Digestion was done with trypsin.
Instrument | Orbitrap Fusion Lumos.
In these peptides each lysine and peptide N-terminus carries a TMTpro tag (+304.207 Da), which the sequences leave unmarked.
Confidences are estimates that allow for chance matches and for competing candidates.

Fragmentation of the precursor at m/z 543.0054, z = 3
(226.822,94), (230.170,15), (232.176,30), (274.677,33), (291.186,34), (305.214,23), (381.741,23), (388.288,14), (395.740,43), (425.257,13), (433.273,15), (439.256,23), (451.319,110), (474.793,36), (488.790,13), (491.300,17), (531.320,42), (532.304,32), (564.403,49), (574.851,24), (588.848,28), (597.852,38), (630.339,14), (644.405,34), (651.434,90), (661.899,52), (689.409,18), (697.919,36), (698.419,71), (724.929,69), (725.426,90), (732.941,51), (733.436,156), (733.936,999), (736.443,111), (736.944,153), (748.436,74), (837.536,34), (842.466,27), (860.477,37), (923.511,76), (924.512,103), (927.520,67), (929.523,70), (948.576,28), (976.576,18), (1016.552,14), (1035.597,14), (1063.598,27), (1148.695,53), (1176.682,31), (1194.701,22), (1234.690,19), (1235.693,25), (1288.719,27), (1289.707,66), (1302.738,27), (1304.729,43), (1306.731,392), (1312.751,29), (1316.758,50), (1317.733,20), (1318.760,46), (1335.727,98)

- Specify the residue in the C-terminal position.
  Lysine (K)

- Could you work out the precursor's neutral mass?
  1625.994 Da [(m/z − 1.00728) × 3].

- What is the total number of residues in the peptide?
  9 amino acid residues.

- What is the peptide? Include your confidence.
  SRIESVSLK [0.99]

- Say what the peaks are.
  451.32 [y1+]; 564.40 [y2+]; 651.43 [y3+]; 837.54 [y5+]; 274.68 [b2++]; 395.74 [b4++]; 439.26 [b5++]; 976.58 [b6+]; 488.79 [b6++]; 1063.60 [b7+]; 532.30 [b7++]; 1176.68 [b8+]; 588.85 [b8++]; 531.32 [b2-NH3+]; 644.41 [b3-NH3+]; 860.48 [b5-NH3+]; 948.58 [a6+]; 1148.70 [a8+]; 305.21 [whole tag]

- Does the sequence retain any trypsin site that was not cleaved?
  1: after R2.

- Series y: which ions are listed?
  y1, y2, y3 and y5.